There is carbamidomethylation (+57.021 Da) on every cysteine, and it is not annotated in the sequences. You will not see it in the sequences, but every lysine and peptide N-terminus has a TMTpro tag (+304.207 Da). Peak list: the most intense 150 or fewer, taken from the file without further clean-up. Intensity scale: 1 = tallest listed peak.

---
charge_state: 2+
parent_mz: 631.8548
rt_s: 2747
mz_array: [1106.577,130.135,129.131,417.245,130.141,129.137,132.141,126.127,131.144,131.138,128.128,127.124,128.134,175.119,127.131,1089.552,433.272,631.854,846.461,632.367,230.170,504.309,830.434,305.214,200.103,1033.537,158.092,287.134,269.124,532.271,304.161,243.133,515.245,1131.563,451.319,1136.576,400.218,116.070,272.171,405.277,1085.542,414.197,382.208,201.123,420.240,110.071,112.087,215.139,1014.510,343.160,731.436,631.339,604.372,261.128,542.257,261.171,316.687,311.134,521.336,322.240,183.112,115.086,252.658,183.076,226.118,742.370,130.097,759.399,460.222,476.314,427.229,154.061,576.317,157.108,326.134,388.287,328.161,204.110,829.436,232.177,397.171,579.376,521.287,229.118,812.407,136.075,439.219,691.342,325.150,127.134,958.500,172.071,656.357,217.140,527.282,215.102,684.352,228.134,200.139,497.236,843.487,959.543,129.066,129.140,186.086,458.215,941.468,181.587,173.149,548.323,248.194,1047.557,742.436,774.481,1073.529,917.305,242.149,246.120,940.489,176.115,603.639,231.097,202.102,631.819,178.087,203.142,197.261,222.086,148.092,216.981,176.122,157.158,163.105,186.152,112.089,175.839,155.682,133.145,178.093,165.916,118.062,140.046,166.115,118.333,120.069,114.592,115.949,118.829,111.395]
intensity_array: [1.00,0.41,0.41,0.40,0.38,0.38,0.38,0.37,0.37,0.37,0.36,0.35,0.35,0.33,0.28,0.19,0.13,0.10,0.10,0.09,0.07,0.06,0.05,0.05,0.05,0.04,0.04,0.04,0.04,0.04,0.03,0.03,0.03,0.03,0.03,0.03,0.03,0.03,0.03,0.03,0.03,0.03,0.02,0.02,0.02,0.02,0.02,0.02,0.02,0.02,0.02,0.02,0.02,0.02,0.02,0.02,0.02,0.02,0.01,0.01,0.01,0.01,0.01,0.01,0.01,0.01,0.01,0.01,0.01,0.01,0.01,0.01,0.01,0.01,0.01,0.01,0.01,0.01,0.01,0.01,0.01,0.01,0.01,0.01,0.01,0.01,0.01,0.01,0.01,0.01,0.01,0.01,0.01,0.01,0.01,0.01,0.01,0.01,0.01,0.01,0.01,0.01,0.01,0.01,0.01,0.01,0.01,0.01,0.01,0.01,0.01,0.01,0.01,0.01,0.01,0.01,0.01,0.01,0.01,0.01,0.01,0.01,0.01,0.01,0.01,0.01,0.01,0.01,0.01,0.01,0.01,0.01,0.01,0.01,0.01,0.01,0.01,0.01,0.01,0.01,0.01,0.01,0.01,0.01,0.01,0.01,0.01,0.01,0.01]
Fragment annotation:
175.119: y1
304.161: y2
417.245: y3
532.271: y4
759.399: y6
830.434: y7
433.272: b1
504.309: b2
731.436: b4
846.461: b5
959.543: b6
157.108: y1-H2O
158.092: y1-NH3
287.134: y2-NH3
400.218: y3-NH3
515.245: y4-NH3
742.370: y6-NH3
829.436: b5-NH3
405.277: a1
476.314: a2
604.372: a3
631.854: prec²⁺
343.160: internal-QVD
414.197: internal-AQVD
112.087: immonium R-NH3
305.214: intact tag
126.127: reporter ion
127.124: reporter ion
127.131: reporter ion
127.134: reporter ion
128.128: reporter ion
128.134: reporter ion
129.131: reporter ion
129.137: reporter ion
129.140: reporter ion
130.135: reporter ion
130.141: reporter ion
131.138: reporter ion
131.144: reporter ion
132.141: reporter ion
133.145: reporter ion
176.122: y1 iso1
Suggested sequence: QAQVDLER (99%)
Modified residues: only the fixed ones; Precursor mass error: -0.0 ppm; Intensity explained: 71%; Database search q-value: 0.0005; Measured neutral mass: 1261.695 Da; Stretches of unproven order: Q3-V4

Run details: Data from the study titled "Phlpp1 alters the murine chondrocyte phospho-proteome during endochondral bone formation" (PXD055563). The sample under study is from Mus musculus. Recorded for this sample: material: chondrocytes; extract: total protein (unenriched); fraction: 02. The digesting enzyme was trypsin. The experiment used Orbitrap Fusion Lumos as its mass spectrometer.